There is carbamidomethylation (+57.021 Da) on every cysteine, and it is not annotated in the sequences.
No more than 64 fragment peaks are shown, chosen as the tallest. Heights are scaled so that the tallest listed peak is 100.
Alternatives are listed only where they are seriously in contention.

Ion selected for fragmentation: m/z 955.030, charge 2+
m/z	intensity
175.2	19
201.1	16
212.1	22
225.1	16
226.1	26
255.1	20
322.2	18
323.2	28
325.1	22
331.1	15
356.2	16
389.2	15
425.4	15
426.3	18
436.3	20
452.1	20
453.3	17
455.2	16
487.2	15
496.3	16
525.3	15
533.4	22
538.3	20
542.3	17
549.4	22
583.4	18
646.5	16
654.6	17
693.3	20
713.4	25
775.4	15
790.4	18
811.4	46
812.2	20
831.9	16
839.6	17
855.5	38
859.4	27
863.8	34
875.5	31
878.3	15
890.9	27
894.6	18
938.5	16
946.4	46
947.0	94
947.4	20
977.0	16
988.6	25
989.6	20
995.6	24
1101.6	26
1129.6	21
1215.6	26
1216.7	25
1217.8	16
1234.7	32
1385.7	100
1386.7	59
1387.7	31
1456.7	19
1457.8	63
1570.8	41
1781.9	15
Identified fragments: 175.2 = y1; 226.1 = b2; 322.2 = b3-H2O; 323.2 = b3-NH3; 389.2 = y3; 425.4 = a4; 436.3 = b4-NH3; 453.3 = b4; 496.3 = a5; 542.3 = y10-H2O++; 693.3 = y13++; 790.4 = b8-H2O; 811.4 = b16++; 859.4 = y8; 890.9 = y17++; 946.4 = precursor-H2O++; 947.0 = precursor-NH3++; 988.6 = y9; 1101.6 = y10; 1215.6 = y11; 1216.7 = y11 isotope; 1385.7 = y13; 1386.7 = y13 isotope; 1456.7 = y14
Match: KPNLAGLNLENAGVETLR
Estimated probability: 0.99
Modified residues: none | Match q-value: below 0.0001 | Neutral mass: 1908.045 Da

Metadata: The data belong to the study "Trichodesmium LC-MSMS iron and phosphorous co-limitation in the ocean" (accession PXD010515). In terms of species, the sample is from Trichodesmium erythraeum IMS101. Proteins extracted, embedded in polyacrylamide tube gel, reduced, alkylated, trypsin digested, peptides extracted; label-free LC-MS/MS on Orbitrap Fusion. Recorded for this sample: strain: IMS101. The digestion used trypsin. The instrument used was Orbitrap Fusion. The fragment scans are low resolution (about ±0.5 m/z).